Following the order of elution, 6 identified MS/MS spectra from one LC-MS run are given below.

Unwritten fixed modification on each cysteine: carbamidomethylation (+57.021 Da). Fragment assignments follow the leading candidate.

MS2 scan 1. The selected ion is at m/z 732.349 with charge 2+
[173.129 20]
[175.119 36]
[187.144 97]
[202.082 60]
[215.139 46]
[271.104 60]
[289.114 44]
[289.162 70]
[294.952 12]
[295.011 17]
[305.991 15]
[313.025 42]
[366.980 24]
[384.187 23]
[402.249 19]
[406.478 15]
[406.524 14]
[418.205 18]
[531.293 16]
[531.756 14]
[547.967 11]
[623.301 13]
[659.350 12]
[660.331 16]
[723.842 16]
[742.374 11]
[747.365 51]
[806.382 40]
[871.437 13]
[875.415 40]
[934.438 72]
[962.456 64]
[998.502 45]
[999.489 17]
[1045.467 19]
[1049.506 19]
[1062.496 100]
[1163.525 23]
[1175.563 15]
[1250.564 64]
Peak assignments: y1 175.119; y2 289.162; y3 402.249; y5 659.350; y6 806.382; y7 934.438; y8 1062.496; y8^2 531.756; y9 1175.563; b2 202.082; b3 289.114; y8-CH4SO 998.502; y8-NH3 1045.467; y10-NH3^2 623.301; b3-H2O 271.104; b4-H2O 384.187; precursor-NH3^2 723.842
Candidate sequences:
1) SNSIQQM[+15.9949]EQLNR (confident)
Mods: oxidation on M7; Species: Homo sapiens

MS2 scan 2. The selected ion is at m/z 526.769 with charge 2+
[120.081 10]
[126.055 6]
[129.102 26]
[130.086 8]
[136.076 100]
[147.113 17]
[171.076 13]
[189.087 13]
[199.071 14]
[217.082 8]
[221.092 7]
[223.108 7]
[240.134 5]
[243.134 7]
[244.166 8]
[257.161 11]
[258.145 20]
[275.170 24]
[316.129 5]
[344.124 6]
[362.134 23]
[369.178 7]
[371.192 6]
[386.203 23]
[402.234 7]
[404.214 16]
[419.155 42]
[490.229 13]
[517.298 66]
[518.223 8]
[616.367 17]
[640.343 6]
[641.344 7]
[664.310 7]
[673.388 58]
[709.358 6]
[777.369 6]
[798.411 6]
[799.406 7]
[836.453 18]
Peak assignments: y1 147.113; y2 275.170; y3 404.214; y4 517.298; y5 616.367; y6 673.388; y7 836.453; b2 217.082; y1-H2O 129.102; y1-NH3 130.086; y2-H2O 257.161; y2-NH3 258.145; y3-H2O 386.203; b2-H2O 199.071; b3-H2O 362.134; b4-H2O 419.155; b5-H2O 518.223; a2 189.087; int(YG) 221.092; int(IE) 243.134; int(IEQ) 371.192; Imm-Y 136.076
Candidate sequences:
1) ESYGVIEQK (confident)
Mods: none; Species: Homo sapiens

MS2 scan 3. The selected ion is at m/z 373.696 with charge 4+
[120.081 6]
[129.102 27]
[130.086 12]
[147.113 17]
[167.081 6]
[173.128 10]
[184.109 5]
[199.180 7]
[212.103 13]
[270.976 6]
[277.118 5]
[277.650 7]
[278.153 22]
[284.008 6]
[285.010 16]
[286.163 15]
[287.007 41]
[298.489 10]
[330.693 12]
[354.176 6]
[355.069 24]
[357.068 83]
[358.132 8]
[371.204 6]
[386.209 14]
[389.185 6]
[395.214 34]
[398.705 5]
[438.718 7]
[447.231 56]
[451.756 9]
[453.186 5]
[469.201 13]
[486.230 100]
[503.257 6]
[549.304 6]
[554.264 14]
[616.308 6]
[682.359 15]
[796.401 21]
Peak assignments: y1 147.113; y2 278.153; y4 554.264; y5 682.359; y6 796.401; y6^2 398.705; y7^2 447.231; y7^3 298.489; b3 371.204; b4 486.230; y1-H2O 129.102; y1-NH3 130.086; y3-H2O 389.185; y7-NH3^2 438.718; b2-H2O^2 120.081; b3-NH3 354.176; b4-NH3 469.201; int(PN-CO) 184.109; int(PN) 212.103; int(FE) 277.118; int(PNKFE) 616.308
Candidate sequences:
1) KQNDIPNKFEMK (confident)
Mods: none; Species: Homo sapiens

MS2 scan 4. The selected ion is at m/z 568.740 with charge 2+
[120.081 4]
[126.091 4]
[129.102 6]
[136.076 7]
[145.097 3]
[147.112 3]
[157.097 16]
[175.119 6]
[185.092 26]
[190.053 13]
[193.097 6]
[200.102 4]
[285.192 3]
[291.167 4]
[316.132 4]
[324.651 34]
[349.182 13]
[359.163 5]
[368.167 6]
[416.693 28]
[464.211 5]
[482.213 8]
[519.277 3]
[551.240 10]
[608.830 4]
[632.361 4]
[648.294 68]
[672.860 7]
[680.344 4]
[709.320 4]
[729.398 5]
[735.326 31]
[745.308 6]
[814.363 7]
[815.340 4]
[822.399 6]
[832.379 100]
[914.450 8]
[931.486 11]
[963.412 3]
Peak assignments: y1 175.119; y3 349.182; y4 464.211; y5 551.240; y6 648.294; y6^2 324.651; y7 735.326; y7^2 368.167; y8 832.379; y8^2 416.693; y9 963.412; y9^2 482.213; y7-H2O^2 359.163; y8-H2O 814.363; int(PS-CO) 157.097; int(PS) 185.092; int(MPS) 316.132
Candidate sequences:
1) [+42.0106]-MMPSPSDSSR (confident)
Mods: acetylation on the N-terminus; Species: Homo sapiens

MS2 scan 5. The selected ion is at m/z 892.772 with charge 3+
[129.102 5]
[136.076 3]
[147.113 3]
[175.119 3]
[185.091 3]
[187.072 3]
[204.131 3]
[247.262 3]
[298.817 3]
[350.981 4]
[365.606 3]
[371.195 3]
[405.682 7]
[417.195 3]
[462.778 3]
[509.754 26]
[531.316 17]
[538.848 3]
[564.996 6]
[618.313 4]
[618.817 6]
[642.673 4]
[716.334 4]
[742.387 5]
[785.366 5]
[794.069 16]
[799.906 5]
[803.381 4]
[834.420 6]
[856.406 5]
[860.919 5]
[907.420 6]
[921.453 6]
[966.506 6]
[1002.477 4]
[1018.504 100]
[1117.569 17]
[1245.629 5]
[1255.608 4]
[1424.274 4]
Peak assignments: y1 147.113; y5 531.316; y8 834.420; y9 921.453; y10 1018.504; y10^2 509.754; y11 1117.569; y12 1245.629; b4 417.195; b8 803.381; b10 1002.477; y1-H2O 129.102; b8-H2O 785.366; b9-H2O 856.406; int(PS) 185.091; int(VPSS) 371.195
Candidate sequences:
1) SDITDTGLAQSNNLQVPSSSEPSSLK via the M+1 peak (fairly confident)
Mods: none; Species: Homo sapiens

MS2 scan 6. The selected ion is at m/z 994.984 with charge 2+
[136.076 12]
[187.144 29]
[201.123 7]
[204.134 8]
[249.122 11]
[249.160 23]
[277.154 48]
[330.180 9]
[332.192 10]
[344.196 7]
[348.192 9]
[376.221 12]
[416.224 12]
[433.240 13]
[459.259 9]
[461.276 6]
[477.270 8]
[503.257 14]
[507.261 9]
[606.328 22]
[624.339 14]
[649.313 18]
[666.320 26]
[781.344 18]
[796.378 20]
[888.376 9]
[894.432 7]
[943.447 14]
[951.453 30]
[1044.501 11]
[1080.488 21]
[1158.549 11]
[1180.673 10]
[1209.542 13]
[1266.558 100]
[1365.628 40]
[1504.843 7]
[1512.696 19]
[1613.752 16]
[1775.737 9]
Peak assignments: y4 416.224; y5 503.257; y6 666.320; y7 781.344; y8 894.432; y9 951.453; y10 1080.488; y11 1209.542; y12 1266.558; y13 1365.628; y14 1512.696; y15 1613.752; b2 277.154; b3 376.221; b4 477.270; b5 624.339; b4-H2O 459.259; b5-H2O 606.328; a2 249.160; int(VT) 201.123; int(TF) 249.122; int(VTF-H2O) 330.180; int(VTF) 348.192; Imm-Y 136.076
Candidate sequences:
1) LYVTFVGEEGLDYSGPSR (confident)
Mods: none

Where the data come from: The sample analysed here came from Homo sapiens. Protease used: trypsin. Fragmentation = HCD.